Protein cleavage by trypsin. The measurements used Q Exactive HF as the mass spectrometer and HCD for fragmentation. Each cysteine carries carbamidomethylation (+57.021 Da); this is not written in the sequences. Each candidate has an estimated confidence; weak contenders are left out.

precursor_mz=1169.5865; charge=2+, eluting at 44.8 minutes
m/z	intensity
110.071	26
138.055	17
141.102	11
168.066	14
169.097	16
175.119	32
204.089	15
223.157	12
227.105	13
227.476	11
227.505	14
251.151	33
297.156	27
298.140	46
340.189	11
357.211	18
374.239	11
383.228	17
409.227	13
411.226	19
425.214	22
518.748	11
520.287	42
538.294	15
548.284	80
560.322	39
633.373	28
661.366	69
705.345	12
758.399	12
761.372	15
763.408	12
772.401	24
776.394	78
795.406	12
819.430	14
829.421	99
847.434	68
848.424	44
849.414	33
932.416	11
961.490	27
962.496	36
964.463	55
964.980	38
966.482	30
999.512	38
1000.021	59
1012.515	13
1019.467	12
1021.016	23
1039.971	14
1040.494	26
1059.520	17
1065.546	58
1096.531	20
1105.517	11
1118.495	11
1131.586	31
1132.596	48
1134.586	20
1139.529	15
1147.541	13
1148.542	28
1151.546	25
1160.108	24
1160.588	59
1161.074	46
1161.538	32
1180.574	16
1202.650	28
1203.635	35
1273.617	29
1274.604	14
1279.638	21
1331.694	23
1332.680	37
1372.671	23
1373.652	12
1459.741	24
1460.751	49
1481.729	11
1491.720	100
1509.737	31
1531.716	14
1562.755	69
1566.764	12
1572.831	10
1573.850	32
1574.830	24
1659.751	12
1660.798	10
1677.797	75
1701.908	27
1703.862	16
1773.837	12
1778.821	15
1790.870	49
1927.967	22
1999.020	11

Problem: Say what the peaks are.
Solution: 374.239 y3 | 560.322 y4 | 772.401 y6 | 829.421 y7 | 966.482 y8 | 1065.546 y9 | 1180.574 y10 | 1279.638 y11 | 1491.720 y13 | 1562.755 y14 | 1677.797 y15 | 1790.870 y16 | 1927.967 y17 | 964.463 y17^2 | 1021.016 y18^2 | 169.097 b2 | 298.140 b3 | 411.226 b4 | 548.284 b5 | 661.366 b6 | 776.394 b7 | 847.434 b8 | 1059.520 b10 | 1273.617 b12 | 1372.671 b13 | 1509.737 b14 | 1566.764 b15 | 1778.821 b17 | 1039.971 b19^2 | 1096.531 b20^2 | 357.211 y3-17 | 1659.751 y15-18 | 1773.837 y16-17 | 1012.515 y18-17^2 | 141.102 a2 | 383.228 a4 | 520.287 a5 | 633.373 a6 | 1160.588 parent-18^2 | 1161.074 parent-17^2 | 223.157 internal IH-28 | 251.151 internal IH | 340.189 internal PEI | 110.071 imm H

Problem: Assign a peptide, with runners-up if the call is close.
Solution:
* APEIHLDAPDVDVHGPDWNLK [confident, 99%]

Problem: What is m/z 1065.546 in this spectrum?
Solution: m/z 1065.546 corresponds to y9, i.e. the last 9 residues (VHGPDWNLK), charge 1+.

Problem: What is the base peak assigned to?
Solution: The ion at m/z 1491.720 is y13, corresponding to the last 13 residues (PDVDVHGPDWNLK), charge 1+.

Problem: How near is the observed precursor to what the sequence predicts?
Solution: Taking 1169.5768 as the calculated m/z, the error equals +8.3 ppm.

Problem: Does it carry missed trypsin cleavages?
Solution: Zero missed sites.